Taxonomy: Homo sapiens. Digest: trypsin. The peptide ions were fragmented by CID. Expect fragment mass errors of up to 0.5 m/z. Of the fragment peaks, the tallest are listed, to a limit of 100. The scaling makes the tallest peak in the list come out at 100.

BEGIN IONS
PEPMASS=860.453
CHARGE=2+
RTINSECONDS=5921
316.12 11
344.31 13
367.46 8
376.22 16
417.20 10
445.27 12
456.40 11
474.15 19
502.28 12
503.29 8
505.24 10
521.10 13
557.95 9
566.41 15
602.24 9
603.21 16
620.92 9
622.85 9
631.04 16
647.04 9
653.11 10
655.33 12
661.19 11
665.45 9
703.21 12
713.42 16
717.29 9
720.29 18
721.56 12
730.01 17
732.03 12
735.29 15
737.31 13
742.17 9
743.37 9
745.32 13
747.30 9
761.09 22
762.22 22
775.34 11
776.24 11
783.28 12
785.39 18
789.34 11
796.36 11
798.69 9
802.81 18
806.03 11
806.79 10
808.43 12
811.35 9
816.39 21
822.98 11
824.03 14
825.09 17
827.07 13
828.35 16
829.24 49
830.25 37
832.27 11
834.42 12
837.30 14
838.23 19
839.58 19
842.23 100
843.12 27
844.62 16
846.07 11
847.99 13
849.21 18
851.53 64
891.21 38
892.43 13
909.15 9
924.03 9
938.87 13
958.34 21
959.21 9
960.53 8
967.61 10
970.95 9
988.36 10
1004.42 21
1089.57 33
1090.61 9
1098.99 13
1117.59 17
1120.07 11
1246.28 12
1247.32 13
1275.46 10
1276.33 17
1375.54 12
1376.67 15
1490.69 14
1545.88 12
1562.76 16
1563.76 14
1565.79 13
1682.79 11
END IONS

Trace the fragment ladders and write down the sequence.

Neutral mass 1718.891 Da (precursor m/z 860.453, 2+).

The y ladder begins at 19.018 (water plus a proton) and is read from the C-terminus:
y 474.15: +455.13 = unidentified residues
y 829.24: +355.09 = unidentified residues
y 958.34: +129.10 = E
y 1089.57: +131.23 = M
y 1275.46: +185.89 = W
y 1376.67: +101.21 = T
MH+ minus the last y ion: 343.23 = N with the terminal +229.16

With a proton (1.007) as the starting point, the b ladder from the N-terminus reads:
b2 445.27: +444.26 = possibly N + T, or Q + S, after taking off the terminal +229.16 (order not shown)
b3 631.04: +185.77 = W
b4 762.22: +131.18 = M
b5 891.21: +128.99 = E
b6 1004.42: +113.21 = L/I
b7 1117.59: +113.17 = L/I
b9 1375.54: +257.95 = tentatively E + E
Between the last b ion and the whole peptide (MH+ - H2O): 326.35 = tentatively Y + Y

Across the two ladders, b 1117.59 to the complement of y 474.15: 129.17 = E
Across the two ladders, b 1375.54 to the complement of y 474.15: 128.78 = E

That gives [TMT6plex]-NTWMELLEE[326.35 Da]; these steps do not settle the rest. Each L may be isoleucine.

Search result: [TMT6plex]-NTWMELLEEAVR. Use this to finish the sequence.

326.35 Da is AVR, whose residues add up to 326.207.
The whole peptide comes to 1718.886 Da, against 1718.891 measured.

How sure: very strong, 99%
Assigned peaks: y4 = 474.15; y7 = 829.24; y8 = 958.34; y9 = 1089.57; y10 = 1275.46; y11 = 1376.67; b2 = 445.27; b3 = 631.04; b4 = 762.22; b5 = 891.21; b6 = 1004.42; b7 = 1117.59; b9 = 1375.54; b4-NH3 = 745.32; a1 = 316.12; a2 = 417.20; y5 or a3 = 603.21; p-H2O²⁺ = 851.53; y8 isotope = 959.21; y9 isotope = 1090.61